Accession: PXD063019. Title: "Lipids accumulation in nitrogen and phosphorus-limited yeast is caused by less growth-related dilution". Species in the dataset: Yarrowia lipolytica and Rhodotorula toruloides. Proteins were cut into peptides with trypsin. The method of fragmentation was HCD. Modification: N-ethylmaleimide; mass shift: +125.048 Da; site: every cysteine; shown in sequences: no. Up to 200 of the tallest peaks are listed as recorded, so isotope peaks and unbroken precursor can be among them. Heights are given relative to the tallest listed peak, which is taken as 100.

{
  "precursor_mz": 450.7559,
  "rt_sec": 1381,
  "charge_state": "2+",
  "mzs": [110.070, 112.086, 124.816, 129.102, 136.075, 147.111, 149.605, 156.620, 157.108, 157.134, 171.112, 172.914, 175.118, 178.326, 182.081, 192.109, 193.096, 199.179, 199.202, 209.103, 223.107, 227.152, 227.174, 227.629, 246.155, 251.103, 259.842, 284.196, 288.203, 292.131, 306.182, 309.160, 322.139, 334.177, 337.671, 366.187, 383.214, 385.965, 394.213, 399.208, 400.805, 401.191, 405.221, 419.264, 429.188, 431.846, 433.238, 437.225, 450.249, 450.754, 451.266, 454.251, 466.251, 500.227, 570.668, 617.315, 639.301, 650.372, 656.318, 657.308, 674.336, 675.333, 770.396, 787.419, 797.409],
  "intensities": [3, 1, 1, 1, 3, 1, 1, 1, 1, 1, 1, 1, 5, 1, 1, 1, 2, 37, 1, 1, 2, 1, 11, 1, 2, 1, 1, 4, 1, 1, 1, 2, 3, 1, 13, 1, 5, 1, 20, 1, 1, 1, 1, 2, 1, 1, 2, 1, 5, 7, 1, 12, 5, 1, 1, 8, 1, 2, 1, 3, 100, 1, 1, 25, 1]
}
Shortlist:
- ILGYAHAR | 0.99
PTMs: none; Elemental formula: C41H65N13O10; Calculated mass: 899.4977 Da; Share of listed intensity explained: 87%; Neutral mass: 899.497 Da; Stretches of unproven order: none
Matched peaks: 175.118 y1, 246.155 y2, 383.214 y3, 454.251 y4, 227.629 y4(2+), 617.315 y5, 309.160 y5(2+), 674.336 y6, 337.671 y6(2+), 787.419 y7, 394.213 y7(2+), 227.174 b2, 284.196 b3, 157.108 y1-H2O, 366.187 y3-NH3, 437.225 y4-NH3, 657.308 y6-NH3, 770.396 y7-NH3, 199.179 a2, 450.754 precursor(2+), 171.112 int(LG), 209.103 int(AH), 292.131 int(GYA), 334.177 int(LGY), 429.188 int(GYAH), 110.070 imm. H, 112.086 imm. R-NH3, 136.075 imm. Y, 675.333 y6 iso1